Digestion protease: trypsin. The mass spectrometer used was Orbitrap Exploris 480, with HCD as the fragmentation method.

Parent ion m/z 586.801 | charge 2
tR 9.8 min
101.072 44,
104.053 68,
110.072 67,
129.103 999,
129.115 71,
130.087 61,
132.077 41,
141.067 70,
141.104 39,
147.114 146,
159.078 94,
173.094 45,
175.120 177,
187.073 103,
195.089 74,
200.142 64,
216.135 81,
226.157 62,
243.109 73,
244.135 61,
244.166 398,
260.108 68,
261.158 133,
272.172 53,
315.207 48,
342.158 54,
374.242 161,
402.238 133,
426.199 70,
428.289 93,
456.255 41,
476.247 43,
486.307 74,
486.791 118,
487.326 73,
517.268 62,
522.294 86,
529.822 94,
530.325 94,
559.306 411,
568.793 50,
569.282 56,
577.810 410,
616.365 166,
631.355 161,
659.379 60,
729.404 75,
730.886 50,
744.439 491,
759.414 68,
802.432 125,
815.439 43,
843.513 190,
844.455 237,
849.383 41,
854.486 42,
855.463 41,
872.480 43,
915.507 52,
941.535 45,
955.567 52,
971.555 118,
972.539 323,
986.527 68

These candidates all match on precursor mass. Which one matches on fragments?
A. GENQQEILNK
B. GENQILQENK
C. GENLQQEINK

Option A. Matched b and y ion counts: 9 for A, 6 for B and 7 for C.

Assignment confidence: high
Ion assignments: 101.072 -> immonium Q | 129.103 -> y1-H2O | 130.087 -> y1-NH3 | 147.114 -> y1 | 159.078 -> a2 | 187.073 -> b2 | 261.158 -> y2 | 374.242 -> y3 | 487.326 -> y4 | 616.365 -> y5 | 744.439 -> y6 | 854.486 -> y7-H2O | 855.463 -> y7-NH3 | 872.480 -> y7 | 986.527 -> y8